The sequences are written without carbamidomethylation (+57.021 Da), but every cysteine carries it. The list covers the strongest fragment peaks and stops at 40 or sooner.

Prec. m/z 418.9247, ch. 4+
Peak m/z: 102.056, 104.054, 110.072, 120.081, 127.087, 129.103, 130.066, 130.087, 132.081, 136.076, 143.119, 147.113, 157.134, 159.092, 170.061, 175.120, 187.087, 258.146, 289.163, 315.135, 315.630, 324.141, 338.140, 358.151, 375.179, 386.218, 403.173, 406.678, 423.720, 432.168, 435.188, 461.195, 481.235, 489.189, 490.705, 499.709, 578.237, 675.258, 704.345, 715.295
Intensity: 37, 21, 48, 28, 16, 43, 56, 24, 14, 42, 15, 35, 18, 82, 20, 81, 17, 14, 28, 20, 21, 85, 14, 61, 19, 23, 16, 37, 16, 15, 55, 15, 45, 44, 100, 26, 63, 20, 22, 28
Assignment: CRDGWEGPHCENR
Confidence in the match: 0.99
Molecular formula: C66H97N25O23S2
Theoretical neutral mass: 1671.6631 Da
Error: +4.0 ppm
Matched intensity: 53%
Bond coverage: 9 of 12
Peaks accounted for: [(102.056, "imm. E"), (110.072, "imm. H"), (159.092, "imm. W"), (175.120, "y1"), (289.163, "y2"), (338.140, "b5^2"), (358.151, "y5^2"), (406.678, "y6^2"), (432.168, "b3"), (435.188, "y7^2"), (461.195, "a4"), (489.189, "b4"), (490.705, "y8-H2O^2"), (499.709, "y8^2"), (578.237, "y4"), (715.295, "y5")]

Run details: Sample species: Homo sapiens. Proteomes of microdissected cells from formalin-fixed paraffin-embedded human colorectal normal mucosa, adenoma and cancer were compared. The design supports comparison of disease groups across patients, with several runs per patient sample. Sample conditions: material: colorectal tissue, microdissected cells (FFPE); clinical group: cancer. Protein digestion was performed with trypsin. Precursors were fragmented using HCD.